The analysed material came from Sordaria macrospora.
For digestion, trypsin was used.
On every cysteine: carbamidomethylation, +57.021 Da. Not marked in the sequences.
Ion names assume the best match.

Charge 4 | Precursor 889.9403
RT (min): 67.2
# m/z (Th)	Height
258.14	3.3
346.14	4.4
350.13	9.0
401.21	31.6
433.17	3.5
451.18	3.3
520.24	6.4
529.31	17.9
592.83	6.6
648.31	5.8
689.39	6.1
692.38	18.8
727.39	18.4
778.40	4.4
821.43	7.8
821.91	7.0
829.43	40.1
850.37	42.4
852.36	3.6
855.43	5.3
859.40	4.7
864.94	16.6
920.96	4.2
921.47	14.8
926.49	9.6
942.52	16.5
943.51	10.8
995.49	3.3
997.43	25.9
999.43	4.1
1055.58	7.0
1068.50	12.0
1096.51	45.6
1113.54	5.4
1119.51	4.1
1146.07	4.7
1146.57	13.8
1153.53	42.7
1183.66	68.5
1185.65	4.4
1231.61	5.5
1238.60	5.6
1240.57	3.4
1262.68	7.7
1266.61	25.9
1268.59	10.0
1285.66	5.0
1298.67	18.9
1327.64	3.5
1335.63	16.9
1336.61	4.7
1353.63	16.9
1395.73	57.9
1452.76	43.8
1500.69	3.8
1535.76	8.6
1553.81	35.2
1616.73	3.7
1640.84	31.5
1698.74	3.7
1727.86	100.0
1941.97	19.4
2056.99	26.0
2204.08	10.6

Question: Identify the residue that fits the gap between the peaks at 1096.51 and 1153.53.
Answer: A residue mass of 57.02, that of glycine (G), matches the observed gap of 57.02.

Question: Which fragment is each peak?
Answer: {"401.21": "y3 +PER", "529.31": "y4 +K", "692.38": "y5 +Y", "829.43": "y6 +H", "942.52": "y7 +I", "1055.58": "y8 +I", "1183.66": "y10 +GA", "1298.67": "y11 +N[Deamidated]", "1395.73": "y12 +P", "1452.76": "y13 +G", "1553.81": "y14 +T", "1640.84": "y15 +S", "1727.86": "y16 +S", "1941.97": "y18 +TI", "2056.99": "y19 +D", "2204.08": "y20 +F", "1146.07": "y21^2 +S", "520.24": "b4", "648.31": "b5 +Q", "850.37": "b7 +SD", "997.43": "b8 +F", "1096.51": "b9 +V", "1153.53": "b10 +G", "1266.61": "b11 +L", "1353.63": "b12 +S", "1500.69": "b13 +F", "855.43": "y16-18^2", "1335.63": "b12-18", "1336.61": "b12-17", "1698.74": "b15-18", "258.14": "int GLS", "350.13": "int SDF", "451.18": "int SFDT"}

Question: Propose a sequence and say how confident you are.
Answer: FRSEQSDFVGLSFDTISSTGPN[Deamidated]GAIIHYKPER (prob. 98%)